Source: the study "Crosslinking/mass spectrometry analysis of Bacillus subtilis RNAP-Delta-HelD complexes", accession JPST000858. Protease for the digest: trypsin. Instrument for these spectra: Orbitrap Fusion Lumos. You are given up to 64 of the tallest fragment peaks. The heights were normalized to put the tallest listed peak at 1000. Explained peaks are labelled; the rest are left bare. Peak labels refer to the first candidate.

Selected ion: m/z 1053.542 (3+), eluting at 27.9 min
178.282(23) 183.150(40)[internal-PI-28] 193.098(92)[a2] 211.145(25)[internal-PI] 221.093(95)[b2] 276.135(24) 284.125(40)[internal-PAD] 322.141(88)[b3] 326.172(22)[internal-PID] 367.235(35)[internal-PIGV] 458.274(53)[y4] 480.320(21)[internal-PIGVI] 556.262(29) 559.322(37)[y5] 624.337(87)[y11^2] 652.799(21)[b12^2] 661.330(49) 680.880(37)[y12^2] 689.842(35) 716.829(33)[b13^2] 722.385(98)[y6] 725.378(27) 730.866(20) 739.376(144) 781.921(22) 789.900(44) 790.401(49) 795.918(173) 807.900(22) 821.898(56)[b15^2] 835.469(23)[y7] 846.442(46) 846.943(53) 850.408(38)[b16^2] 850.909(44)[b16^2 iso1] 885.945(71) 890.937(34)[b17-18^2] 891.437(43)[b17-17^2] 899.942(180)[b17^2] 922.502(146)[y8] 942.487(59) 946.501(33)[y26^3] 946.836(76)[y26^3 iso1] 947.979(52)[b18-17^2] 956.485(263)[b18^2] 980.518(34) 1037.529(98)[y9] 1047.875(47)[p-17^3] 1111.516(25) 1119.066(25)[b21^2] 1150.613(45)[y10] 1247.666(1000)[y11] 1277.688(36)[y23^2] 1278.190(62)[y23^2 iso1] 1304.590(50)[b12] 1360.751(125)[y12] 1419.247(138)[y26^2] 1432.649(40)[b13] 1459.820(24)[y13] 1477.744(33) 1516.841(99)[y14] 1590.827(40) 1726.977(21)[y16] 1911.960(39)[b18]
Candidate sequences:
#1 GYTPADANKRDDQPIGVIPIDSIYTPVSR (almost certain, 99%)
Modifications: none | Chemical formula: C139H220N38O46 | Calculated monoisotopic mass: 3157.6044 Da | Matched intensity: 78% | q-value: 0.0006 | Neutral mass: 3157.604 Da | Residues the ladder does not order: G1-Y2, P4-D6, A7-D12, P14-I15, P26-R29